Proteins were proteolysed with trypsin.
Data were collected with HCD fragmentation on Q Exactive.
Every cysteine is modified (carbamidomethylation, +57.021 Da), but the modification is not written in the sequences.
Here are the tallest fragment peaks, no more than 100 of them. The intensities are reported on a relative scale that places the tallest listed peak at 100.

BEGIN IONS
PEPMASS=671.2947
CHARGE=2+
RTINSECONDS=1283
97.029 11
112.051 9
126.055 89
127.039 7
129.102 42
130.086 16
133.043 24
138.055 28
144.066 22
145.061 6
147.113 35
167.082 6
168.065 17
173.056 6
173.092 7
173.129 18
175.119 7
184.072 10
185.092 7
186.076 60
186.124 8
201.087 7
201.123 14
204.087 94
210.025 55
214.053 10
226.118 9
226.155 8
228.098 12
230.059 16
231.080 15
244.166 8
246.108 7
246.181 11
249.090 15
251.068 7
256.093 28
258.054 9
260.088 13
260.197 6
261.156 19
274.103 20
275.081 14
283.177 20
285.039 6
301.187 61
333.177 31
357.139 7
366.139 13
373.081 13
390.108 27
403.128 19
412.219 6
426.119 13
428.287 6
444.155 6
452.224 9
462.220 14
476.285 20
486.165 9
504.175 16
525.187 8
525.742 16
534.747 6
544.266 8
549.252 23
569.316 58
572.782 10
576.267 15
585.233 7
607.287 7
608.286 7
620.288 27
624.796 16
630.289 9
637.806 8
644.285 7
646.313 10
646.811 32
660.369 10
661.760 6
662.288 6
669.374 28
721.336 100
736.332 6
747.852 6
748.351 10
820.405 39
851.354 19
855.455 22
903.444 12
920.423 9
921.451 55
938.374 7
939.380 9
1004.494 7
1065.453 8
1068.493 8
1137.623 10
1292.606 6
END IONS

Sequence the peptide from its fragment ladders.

The precursor is at m/z 671.2947, its charge is 2+, and its neutral mass is 1340.575 Da.

y ions in order from the C-terminus, measured from water plus a proton (19.018):
y1 147.113: +128.095 = K
y? 333.177: +186.064 = possibly W, or A + D, or E + G (order not shown)
y? 462.220: +129.043 = E
y? 549.252: +87.032 = S
y? 620.288: +71.036 = A
y? 721.336: +101.048 = T
y? 820.405: +99.069 = V
y? 921.451: +101.046 = T
y? 1068.493: +147.042 = M(+15.99)
Whole peptide (MH+) minus the last y ion: 273.09 = a gap of unknown composition

b series, N-terminal end first, starting from the mass of a proton (1.007):
b2 173.056: +172.049 = possibly D + G (order not shown)
b3 274.103: +101.047 = T

These singly charged ions give only part of the sequence: <gap 172.049>TM[+15.9949]TVTASE<gap 186.064>K.

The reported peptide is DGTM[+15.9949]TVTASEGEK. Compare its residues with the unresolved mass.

DG weighs 172.048, for the gap of 172.049.
GE weighs 186.064, for the gap of 186.064.
Peptide mass: 1340.577 Da (calculated).

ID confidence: 0.99
Interpreted peaks: 147.11 y1, 333.18 y3, 462.22 y4, 549.25 y5, 620.29 y6, 721.34 y7, 820.41 y8, 921.45 y9, 1068.49 y10, 534.75 y10 2+, 173.06 b2, 274.10 b3, 129.10 y1-H2O, 130.09 y1-NH3, 903.44 y9-H2O, 452.22 y9-H2O 2+, 1004.49 y10-CH4SO, 525.74 y10-H2O 2+, 576.27 y11-H2O 2+, 256.09 b3-H2O, 357.14 b4-CH4SO, 403.13 b4-H2O, 504.18 b5-H2O, 145.06 a2, 246.11 a3, 662.29 precursor-H2O 2+
Probable co-eluting peptide: CNDVDECSVNK (2+), giving 261.16 y2, 275.08 b2, 390.11 b3, 607.29 y5, 736.33 y6, 851.35 y7, 1065.45 y9